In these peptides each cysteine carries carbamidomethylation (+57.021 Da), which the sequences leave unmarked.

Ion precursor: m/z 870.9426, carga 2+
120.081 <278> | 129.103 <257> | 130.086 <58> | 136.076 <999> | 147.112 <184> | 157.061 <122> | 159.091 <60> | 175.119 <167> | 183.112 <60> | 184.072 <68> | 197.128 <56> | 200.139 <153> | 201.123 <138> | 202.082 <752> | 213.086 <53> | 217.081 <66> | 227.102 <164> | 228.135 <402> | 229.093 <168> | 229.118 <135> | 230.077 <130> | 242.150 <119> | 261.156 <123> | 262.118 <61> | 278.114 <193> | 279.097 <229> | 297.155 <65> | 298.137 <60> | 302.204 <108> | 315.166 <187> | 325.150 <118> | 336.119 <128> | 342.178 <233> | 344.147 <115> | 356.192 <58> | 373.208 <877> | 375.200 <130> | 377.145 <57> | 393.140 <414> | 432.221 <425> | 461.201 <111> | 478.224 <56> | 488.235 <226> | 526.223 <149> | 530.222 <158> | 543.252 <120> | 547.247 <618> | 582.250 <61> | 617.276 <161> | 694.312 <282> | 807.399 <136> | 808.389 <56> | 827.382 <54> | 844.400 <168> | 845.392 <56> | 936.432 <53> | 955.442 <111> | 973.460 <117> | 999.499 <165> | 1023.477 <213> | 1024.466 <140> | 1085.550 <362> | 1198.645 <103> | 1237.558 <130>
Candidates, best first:
1) SNLNNILQNLEDPEK: 99%
Elemental formula: C73H121N21O28
Calculated monoisotopic mass: 1739.8690 Da
Mass error: +0.9 ppm
Bonds covered: 9 of 14
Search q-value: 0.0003
From protein: Uncharacterized protein (PTTT1_LOCUS54954, A0A8J9XAS2)
Neutral mass: 1739.871 Da
Order taken from the database: S1-N2, L7-Q8, N9-L10, P13-E14
Ions assigned: y1+ (147.112), y3+ (373.208), y4+ (488.235), y5+ (617.276), y7+ (844.400), y9+ (1085.550), b2+ (202.082), b3+ (315.166), b5+ (543.252), y1-H2O+ (129.103), y1-NH3+ (130.086), y7-NH3+ (827.382), y8-NH3+ (955.442), y8-NH3++ (478.224), b2-H2O+ (184.072), b3-H2O+ (297.155), b3-NH3+ (298.137), b5-NH3+ (526.223), internal NLN (342.178), internal LQN (356.192)
Probable second peptide in the scan: GGYDLDVSELFDGNNK (2+, m/z 871.90): y2+ (261.156), b3+ (278.114), y3+ (375.200), b4+ (393.140), y4+ (432.221), y5+ (547.247), y6+ (694.312), y7+ (807.399), y9+ (1023.477)

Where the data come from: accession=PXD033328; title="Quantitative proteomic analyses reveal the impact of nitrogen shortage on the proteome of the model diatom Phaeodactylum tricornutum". Sample species: Phaeodactylum tricornutum. The sample: strain: Pt1 CCMP2561; material: cells; time: 7 days. Protease used: trypsin. Instrument = Q Exactive HF; fragmentation = HCD.